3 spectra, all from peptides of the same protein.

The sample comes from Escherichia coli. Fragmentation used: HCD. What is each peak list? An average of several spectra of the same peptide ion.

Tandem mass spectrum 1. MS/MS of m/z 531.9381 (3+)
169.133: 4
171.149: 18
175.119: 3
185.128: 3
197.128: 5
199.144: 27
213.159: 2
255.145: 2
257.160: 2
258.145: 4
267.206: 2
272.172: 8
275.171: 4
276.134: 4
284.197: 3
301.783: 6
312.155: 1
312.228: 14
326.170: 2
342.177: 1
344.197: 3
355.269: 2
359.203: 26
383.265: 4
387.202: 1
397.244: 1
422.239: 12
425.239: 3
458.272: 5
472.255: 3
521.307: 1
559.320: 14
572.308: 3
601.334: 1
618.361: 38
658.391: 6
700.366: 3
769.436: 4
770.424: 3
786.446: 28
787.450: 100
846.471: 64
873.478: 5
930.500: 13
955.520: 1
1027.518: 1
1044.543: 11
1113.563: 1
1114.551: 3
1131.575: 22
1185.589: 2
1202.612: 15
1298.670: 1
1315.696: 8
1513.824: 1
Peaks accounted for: a2+ at 171.149; y1+ at 175.119; b2+ at 199.144; y2-NH3+ at 255.145; y2+ at 272.172; VLA internal at 284.197; b3+ at 312.228; y3-NH3+ at 342.177; a4+ at 355.269; y3+ at 359.203; b4+ at 383.265; y4+ at 458.272; y5+ at 559.320; y6+ at 658.391; y7+ at 786.446; y8+ at 873.478; y9+ at 930.500; y10-NH3+ at 1027.518; y10+ at 1044.543; y11-H3PO4+ at 1113.563
Match: VVLAS[+79.9663]NGSQVTVSPR - 99%

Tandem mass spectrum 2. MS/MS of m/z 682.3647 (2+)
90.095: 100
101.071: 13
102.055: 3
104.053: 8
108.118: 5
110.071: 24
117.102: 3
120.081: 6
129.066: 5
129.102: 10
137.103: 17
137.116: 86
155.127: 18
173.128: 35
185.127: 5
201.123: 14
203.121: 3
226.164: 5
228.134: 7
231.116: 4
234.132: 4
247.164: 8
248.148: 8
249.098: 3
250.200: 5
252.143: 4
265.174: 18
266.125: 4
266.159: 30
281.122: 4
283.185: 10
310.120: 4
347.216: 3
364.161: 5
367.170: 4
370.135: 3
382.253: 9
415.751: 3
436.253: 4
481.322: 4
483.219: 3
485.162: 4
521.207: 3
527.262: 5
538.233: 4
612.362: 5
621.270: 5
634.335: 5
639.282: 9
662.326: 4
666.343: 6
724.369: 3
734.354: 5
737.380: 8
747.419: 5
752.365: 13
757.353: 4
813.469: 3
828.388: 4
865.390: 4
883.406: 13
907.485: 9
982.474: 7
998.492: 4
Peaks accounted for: Q immonium at 101.071; M immonium at 104.053; y1-H2O+ at 137.116; y1+ at 155.127; b2-H2O+ at 234.132; b2+ at 252.143; y2-H2O+ at 265.174; y2-NH3+ at 266.159; y2+ at 283.185; b3+ at 367.170; y3+ at 382.253; y4+ at 481.322; b5-NH3+ at 521.207; b5+ at 538.233; y5+ at 612.362; b6-H2O+ at 621.270; b6+ at 639.282; a7+ at 724.369; b7-H2O+ at 734.354; b7+ at 752.365; b8-H2O+ at 865.390; b8+ at 883.406; b9+ at 982.474
Match: K[+8.0142]DDGNTIMVVQK[+8.0142] - 99%

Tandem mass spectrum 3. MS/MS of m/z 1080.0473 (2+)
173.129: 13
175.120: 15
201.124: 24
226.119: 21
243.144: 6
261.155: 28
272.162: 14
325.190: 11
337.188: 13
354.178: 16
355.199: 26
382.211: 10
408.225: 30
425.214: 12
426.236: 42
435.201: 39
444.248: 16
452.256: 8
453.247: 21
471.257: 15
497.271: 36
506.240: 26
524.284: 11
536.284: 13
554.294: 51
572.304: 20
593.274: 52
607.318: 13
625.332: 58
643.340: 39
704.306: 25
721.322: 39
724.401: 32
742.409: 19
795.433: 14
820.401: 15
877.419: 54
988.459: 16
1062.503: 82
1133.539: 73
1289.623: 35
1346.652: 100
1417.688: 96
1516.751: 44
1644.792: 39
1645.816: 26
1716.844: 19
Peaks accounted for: a2+ at 173.129; b2+ at 201.124; y2-H2O+ at 243.144; y2+ at 261.155; b3+ at 272.162; b4-H2O+ at 355.199; b5-H2O+ at 426.236; y3+ at 435.201; b5+ at 444.248; b6-H2O+ at 497.271; y4+ at 506.240; b7-H2O+ at 554.294; b7+ at 572.304; y5+ at 593.274; b8-H2O+ at 625.332; b8+ at 643.340; y6-NH3+ at 704.306; y6+ at 721.322; b9-H2O+ at 724.401; b9+ at 742.409; b10-H2O+ at 795.433; y7+ at 820.401; y8+ at 877.419; y9-NH3+ at 988.459; y10+ at 1062.503; y11+ at 1133.539; y13+ at 1289.623; y14+ at 1346.652; y15+ at 1417.688; y16+ at 1516.751; y18+ at 1644.792; y18+ isotope at 1645.816
Match: SLATAAGAVAGGVAGQGVQSAM[+43.0058]NK - 99%

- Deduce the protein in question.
  Outer membrane lipoprotein SlyB (slyB, P0A905).

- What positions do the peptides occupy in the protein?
  SLATAAGAVAGGVAGQGVQSAMNK (85-108), KDDGNTIMVVQK (118-129), VVLASNGSQVTVSPR (141-155).

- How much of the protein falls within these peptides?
  51 of 155 residues (33%).